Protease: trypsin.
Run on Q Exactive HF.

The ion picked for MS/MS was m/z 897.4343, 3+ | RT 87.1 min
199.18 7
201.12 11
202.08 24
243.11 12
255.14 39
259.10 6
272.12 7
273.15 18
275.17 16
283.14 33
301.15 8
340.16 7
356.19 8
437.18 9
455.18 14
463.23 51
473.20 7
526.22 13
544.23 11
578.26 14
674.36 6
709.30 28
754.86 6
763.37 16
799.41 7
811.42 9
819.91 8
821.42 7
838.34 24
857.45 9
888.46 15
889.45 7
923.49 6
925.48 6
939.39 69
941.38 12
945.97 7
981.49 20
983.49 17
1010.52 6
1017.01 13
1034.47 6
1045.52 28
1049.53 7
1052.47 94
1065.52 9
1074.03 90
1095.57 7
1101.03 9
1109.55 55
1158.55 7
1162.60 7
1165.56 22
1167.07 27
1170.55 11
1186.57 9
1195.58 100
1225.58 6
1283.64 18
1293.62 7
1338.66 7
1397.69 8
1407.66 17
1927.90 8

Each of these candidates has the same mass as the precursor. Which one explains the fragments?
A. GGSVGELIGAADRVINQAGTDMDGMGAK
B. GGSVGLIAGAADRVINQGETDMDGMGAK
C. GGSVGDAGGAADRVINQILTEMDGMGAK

Choose C, GGSVGDAGGAADRVINQILTEMDGMGAK.

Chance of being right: 99%
Peaks accounted for:
  275.17 y3
  463.23 y5
  578.26 y6
  709.30 y7
  838.34 y8
  939.39 y9
  1052.47 y10
  1165.56 y11
  1293.62 y12
  1407.66 y13
  888.46 y16 2+
  945.97 y17 2+
  981.49 y18 2+
  1017.01 y19 2+
  1045.52 y20 2+
  1074.03 y21 2+
  1109.55 y22 2+
  1167.07 y23 2+
  1195.58 y24 2+
  202.08 b3
  301.15 b4
  473.20 b6
  544.23 b7
  1170.55 b14
  1283.64 b15
  1397.69 b16
  763.37 b17 2+
  819.91 b18 2+
  201.12 y2-NH3
  1034.47 y10-H2O
  1065.52 y21-NH3 2+
  1101.03 y22-NH3 2+
  1158.55 y23-NH3 2+
  1186.57 y24-H2O 2+
  283.14 b4-H2O
  340.16 b5-H2O
  455.18 b6-H2O
  526.22 b7-H2O
  754.86 b17-NH3 2+
  273.15 a4
  243.11 NQ internal
  272.12 VGD internal
  356.19 INQ internal